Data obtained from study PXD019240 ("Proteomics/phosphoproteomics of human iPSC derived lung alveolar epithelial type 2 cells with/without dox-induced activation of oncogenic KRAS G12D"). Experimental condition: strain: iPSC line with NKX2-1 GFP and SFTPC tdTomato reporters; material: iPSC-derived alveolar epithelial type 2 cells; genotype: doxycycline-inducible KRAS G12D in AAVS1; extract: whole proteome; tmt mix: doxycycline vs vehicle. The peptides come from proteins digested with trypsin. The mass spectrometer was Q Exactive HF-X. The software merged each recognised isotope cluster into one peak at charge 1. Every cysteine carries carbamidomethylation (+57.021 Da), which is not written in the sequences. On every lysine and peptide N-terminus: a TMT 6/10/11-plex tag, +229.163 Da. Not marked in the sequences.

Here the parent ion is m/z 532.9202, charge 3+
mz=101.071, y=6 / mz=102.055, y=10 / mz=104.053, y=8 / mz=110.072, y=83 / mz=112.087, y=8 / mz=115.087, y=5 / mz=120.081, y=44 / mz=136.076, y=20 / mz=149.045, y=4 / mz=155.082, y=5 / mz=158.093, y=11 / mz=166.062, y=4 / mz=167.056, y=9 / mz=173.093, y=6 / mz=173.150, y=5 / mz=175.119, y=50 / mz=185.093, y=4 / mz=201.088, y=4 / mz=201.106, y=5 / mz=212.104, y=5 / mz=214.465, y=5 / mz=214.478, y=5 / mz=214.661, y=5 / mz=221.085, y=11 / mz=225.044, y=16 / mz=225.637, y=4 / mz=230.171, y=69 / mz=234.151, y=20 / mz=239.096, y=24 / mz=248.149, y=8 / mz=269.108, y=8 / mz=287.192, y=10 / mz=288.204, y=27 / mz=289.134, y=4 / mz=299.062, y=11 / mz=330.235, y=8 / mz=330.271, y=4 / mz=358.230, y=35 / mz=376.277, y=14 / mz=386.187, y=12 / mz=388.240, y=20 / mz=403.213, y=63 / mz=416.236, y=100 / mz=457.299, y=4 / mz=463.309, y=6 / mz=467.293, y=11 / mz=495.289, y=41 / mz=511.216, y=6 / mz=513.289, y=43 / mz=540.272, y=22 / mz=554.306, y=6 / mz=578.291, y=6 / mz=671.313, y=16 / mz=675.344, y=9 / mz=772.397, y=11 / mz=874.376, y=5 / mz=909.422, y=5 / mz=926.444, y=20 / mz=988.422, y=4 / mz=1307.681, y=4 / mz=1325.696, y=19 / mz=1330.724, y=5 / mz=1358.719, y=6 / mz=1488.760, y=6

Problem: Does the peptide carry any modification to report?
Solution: No, there is none to report.

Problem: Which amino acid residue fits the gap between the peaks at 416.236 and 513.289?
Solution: Delta = 97.053; match: proline (P) (residue mass 97.053).

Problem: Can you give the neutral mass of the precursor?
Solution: 1595.739 Da, which is the difference m/z − 1.00728 multiplied by 3.

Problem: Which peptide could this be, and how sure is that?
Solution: GEPPNSDMHPMR, 99%

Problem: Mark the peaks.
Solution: {"y1": 175.119, "y3": 403.213, "y4": 540.272, "y5": 671.313, "b1": 287.192, "b2": 416.236, "b3": 513.289, "b7": 926.444, "y1-NH3": 158.093, "y2-NH3": 289.134, "y3-NH3": 386.187, "b7-NH3": 909.422, "a2": 388.240, "internal PN": 212.104, "internal MH": 269.108, "internal PPNSD": 511.216, "E immonium": 102.055, "M immonium": 104.053, "H immonium": 110.072, "R-NH3 immonium": 112.087, "cleaved tag": 230.171}

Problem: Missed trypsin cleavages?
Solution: None.